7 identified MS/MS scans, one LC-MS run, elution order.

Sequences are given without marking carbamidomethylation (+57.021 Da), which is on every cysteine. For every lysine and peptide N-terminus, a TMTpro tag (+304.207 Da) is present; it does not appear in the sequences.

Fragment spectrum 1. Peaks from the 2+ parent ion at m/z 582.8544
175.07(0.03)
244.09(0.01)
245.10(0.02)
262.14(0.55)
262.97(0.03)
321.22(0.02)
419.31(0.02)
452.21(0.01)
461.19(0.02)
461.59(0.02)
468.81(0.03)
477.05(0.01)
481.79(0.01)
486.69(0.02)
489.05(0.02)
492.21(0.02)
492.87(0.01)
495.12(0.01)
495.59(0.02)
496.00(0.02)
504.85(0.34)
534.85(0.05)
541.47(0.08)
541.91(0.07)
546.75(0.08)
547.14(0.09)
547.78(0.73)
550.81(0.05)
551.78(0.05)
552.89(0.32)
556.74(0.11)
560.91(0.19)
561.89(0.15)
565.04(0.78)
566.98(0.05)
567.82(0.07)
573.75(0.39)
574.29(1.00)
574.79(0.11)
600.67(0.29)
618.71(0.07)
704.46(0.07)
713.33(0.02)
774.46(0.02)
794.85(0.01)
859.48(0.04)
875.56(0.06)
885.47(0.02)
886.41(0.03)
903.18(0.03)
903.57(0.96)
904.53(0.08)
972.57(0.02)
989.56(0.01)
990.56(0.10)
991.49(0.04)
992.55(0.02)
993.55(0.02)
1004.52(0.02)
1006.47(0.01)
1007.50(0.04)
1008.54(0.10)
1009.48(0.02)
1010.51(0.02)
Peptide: RLVTESR (0.99)
Matched peaks: y1 (175.07), y2 (262.14), b1 (461.19), precursor-H2O^2 (573.75), y6 (704.46), a5 (875.56), b5-H2O (885.47), b5-NH3 (886.41), b5 (903.57), b5 M+1 (904.53), b6 (990.56), b6 M+1 (991.49)

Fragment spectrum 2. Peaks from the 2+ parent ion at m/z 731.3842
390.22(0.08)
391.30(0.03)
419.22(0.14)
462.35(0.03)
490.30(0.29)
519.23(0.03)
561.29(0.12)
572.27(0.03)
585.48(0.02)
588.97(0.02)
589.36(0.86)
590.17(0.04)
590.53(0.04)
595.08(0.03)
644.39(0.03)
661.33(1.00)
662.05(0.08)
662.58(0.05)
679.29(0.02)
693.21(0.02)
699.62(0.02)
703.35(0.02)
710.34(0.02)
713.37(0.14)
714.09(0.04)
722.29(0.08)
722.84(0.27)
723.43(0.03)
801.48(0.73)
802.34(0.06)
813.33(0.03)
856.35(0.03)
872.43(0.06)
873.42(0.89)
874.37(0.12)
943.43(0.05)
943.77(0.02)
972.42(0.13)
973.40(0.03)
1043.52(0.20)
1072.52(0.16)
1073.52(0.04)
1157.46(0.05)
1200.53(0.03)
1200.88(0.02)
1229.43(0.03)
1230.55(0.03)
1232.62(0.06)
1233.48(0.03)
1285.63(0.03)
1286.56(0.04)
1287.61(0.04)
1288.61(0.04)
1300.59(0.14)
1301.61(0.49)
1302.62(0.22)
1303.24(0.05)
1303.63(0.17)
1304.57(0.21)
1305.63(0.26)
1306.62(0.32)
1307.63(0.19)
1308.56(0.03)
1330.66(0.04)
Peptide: NAVPDAAEQSR (0.99)
Matched peaks: y3 (390.22), b1 (419.22), a2 (462.35), b2 (490.30), y4 (519.23), a3 (561.29), b3 (589.36), b3 M+1 (590.17), y6-NH3 (644.39), y6 (661.33), b5 (801.48), b5 M+1 (802.34), y8-NH3 (856.35), b6 (872.43), y8 (873.42), y8 M+1 (874.37), b7 (943.43), y9 (972.42), y9 M+1 (973.40), y10 (1043.52), b8 (1072.52), b8 M+1 (1073.52), b9 (1200.53), b10 (1287.61)

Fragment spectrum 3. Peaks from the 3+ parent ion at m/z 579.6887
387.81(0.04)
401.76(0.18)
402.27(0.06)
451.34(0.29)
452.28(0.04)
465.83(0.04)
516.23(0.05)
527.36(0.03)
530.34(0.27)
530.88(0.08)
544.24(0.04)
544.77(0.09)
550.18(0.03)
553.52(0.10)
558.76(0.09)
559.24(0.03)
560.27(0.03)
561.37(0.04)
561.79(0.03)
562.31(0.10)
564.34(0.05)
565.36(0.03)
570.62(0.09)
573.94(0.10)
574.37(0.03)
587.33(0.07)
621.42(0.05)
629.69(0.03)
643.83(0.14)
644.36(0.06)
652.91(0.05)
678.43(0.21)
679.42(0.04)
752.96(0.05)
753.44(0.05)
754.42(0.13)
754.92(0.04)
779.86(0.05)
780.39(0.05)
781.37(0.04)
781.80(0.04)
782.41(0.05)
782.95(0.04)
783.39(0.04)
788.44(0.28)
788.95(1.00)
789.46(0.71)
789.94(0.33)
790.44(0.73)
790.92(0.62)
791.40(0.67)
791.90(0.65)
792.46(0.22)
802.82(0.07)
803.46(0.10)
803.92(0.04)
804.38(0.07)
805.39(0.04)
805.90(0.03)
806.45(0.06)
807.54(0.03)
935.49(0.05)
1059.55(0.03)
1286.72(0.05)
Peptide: RVLEQEGGIK (0.99)
Matched peaks: b4^2 (401.76), y1 (451.34), y1 M+1 (452.28), b5^2 (465.83), b6^2 (530.34), b7^2 (558.76), y2 (564.34), precursor-H2O^3 (573.94), b8^2 (587.33), y3 (621.42), b9^2 (643.83), y4 (678.43), y4 M+1 (679.42), y6 (935.49), b6 (1059.55), b9 (1286.72)

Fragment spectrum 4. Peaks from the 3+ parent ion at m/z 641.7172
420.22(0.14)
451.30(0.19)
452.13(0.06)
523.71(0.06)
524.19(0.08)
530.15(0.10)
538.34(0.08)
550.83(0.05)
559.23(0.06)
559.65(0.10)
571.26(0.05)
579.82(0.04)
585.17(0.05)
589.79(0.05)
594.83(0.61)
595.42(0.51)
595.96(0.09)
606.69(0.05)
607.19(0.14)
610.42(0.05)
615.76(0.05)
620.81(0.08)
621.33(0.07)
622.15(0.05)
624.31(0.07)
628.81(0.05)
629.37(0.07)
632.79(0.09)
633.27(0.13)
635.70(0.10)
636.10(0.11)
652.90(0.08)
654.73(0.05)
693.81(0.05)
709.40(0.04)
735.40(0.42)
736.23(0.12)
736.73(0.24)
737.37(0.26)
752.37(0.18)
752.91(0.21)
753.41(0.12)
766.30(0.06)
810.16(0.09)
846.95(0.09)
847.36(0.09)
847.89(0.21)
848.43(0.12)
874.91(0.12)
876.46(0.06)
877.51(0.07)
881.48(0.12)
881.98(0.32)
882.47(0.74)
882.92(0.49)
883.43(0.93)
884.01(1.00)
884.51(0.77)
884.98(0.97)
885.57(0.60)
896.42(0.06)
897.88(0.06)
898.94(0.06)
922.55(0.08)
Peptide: DSLDAAYKK (0.99)
Matched peaks: b1 (420.22), y1 (451.30), y1 M+1 (452.13), y4^2 (559.65), y5^2 (594.83), precursor-H2O^3 (635.70), b4 (735.40), b4 M+1 (736.23), b8^2 (737.37), y8^2 (752.91), b6 (877.51), y2 (883.43)

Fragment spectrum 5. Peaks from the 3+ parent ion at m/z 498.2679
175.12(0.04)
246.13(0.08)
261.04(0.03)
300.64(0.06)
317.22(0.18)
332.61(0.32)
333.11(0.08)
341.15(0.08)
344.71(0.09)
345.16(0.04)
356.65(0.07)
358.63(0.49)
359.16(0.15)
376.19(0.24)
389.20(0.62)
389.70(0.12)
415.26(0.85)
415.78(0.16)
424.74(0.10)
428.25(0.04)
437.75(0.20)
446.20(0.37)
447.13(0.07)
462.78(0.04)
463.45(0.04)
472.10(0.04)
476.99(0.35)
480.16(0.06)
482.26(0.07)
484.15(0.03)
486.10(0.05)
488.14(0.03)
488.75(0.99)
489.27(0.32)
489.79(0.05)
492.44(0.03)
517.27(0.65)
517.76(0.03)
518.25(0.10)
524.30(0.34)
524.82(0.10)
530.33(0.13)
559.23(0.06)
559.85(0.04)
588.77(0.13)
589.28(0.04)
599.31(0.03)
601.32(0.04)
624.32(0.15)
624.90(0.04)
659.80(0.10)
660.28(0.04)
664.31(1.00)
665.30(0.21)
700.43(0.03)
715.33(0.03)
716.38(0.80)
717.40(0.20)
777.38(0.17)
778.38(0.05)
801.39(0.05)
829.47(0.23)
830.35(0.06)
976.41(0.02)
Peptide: APGWIM[Oxidation]AEAAR (0.99)
Matched peaks: y1 (175.12), y2 (246.13), y3 (317.22), y6^2 (332.61), b1 (376.19), y7^2 (389.20), b5^2 (415.26), y4-H2O (428.25), y4 (446.20), y4 M+1 (447.13), y8^2 (482.26), b6^2 (488.75), y5 (517.27), b7^2 (524.30), b3 (530.33), y10^2 (559.23), b8^2 (588.77), b9^2 (624.32), b10^2 (659.80), y6 (664.31), y6 M+1 (665.30), b4 (716.38), b4 M+1 (717.40), y7 (777.38), y7 M+1 (778.38), b5 (829.47), b5 M+1 (830.35), b6 (976.41)

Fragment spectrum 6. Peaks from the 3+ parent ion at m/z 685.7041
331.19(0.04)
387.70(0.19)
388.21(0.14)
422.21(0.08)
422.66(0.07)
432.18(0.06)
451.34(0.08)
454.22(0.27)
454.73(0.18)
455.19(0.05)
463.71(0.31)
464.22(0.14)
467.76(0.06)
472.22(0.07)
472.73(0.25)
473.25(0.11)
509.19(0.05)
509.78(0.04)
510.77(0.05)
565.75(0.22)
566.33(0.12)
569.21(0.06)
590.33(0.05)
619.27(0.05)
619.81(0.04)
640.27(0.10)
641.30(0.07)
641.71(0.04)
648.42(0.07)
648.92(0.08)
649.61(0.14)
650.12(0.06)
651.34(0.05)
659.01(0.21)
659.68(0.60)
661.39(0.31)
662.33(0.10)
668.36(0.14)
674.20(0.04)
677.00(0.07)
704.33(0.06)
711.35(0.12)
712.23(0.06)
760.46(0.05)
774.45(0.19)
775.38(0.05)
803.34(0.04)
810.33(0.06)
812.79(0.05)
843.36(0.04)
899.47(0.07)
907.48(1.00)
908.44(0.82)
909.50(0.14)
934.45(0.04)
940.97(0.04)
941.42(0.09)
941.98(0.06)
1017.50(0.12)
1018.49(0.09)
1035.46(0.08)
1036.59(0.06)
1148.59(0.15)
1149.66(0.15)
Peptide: GLDALCTLPVAAHAADR (0.99)
Matched peaks: b5^2 (387.70), y4 (432.18), y9^2 (454.22), y10^2 (510.77), y5 (569.21), b3 (590.33), y6 (640.27), b4 (661.39), b4 M+1 (662.33), y7 (711.35), y7 M+1 (712.23), b5 (774.45), b5 M+1 (775.38), y8 (810.33), y9 (907.48), b6 (934.45), b16^2 (941.42), b7-H2O (1017.50), b7-H2O M+1 (1018.49), b7 (1035.46), b7 M+1 (1036.59), b8 (1148.59)

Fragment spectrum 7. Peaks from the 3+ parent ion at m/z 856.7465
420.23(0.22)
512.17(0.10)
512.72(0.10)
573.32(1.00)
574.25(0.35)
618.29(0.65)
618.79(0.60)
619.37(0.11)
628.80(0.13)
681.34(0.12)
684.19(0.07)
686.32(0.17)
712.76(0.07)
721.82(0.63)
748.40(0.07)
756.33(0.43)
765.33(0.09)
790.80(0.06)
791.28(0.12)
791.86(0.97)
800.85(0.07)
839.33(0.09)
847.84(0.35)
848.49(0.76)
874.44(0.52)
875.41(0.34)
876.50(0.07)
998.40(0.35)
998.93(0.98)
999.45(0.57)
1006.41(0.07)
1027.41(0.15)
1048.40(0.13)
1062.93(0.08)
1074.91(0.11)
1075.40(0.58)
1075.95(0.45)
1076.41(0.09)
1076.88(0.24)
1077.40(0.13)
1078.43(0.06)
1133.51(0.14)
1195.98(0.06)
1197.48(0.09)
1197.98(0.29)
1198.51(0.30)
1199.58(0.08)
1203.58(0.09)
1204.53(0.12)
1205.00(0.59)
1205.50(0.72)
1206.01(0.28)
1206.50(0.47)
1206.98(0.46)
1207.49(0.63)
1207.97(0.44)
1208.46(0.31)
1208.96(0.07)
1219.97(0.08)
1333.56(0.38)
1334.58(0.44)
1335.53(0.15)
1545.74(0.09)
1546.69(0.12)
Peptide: DNFWRPDMGGVDWDGVLER (0.99)
Matched peaks: b1 (420.23), b5^2 (512.17), y5 (573.32), y5 M+1 (574.25), b7^2 (618.29), b3 (681.34), b8^2 (684.19), b9^2 (712.76), b11^2 (790.80), b12^2 (847.84), y7 (874.44), y7 M+1 (875.41), b14^2 (998.93), b5-NH3 (1006.41), b15^2 (1027.41), y18^2 (1075.40), b17^2 (1133.51), b18^2 (1197.98), y12 (1333.56), y14 (1545.74)

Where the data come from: The sample is from Streptomyces formicae. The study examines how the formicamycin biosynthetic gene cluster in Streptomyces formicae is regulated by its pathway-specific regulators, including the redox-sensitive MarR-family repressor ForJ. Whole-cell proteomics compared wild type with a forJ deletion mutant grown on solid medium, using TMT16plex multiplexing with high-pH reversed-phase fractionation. Recorded for this sample: material: whole-cell biomass; medium: SFM agar; time: 5 days growth. Proteins were cut into peptides with trypsin. The instrument was Orbitrap Eclipse, and the fragmentation method was CID. MS2 resolution: low (0.5 m/z tolerance).